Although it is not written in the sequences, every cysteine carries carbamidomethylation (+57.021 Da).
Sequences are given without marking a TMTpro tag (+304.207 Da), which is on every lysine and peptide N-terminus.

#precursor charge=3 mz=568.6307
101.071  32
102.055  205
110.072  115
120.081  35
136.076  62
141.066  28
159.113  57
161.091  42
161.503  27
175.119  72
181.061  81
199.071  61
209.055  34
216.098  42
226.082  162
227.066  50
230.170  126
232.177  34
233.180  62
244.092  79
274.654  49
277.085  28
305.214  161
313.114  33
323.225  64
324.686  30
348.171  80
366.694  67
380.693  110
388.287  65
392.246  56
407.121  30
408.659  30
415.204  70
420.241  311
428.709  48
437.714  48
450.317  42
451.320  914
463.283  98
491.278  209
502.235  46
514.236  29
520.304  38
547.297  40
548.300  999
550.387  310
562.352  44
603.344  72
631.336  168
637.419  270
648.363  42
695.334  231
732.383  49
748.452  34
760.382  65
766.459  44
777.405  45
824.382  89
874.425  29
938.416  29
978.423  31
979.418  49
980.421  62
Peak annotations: 451.320: y1 +K, 550.387: y2 +V, 637.419: y3 +S, 766.459: y4 +E, 420.241: b1 +D, 491.278: b2 +A, 548.300: b3 +G, 695.334: b4 +M[+15.9949], 824.382: b5 +E, 938.416: b6 +N, 748.452: y4-H2O, 631.336: b4-CH4SO, 760.382: b5-CH4SO, 874.425: b6-CH4SO, 392.246: a1, 463.283: a2, 520.304: a3, 547.297: parent-CH4SO^3, 216.098: int. EN-CO, 226.082: int. EN-H2O, 244.092: int. EN, 277.085: int. M[+15.9949]E, 102.055: E immonium, 305.214: whole tag
Possible peptides:
1. DAGM[+15.9949]ENESVK - near certain
PTMs: oxidation on M4
Elemental formula: C58[13C]14H120N14[15N]4O26S
Precursor mass error: +0.6 ppm

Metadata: The sample analysed here came from Homo sapiens. Time-resolved IMPRINTS-CETSA was used to profile changes in protein thermal stability and abundance in HEK293 cells treated with urolithin. Cells from three biological replicates treated with DMSO or urolithin for 30 min, 2 h, 6 h and 12 h were heated and multiplexed with TMT16 labels, and each multiplex was fractionated before LC-MS. Experimental condition: strain: HEK293; material: cells; fraction: 2. Proteins were cut into peptides with trypsin. MS/MS on Q Exactive, fragmentation by HCD.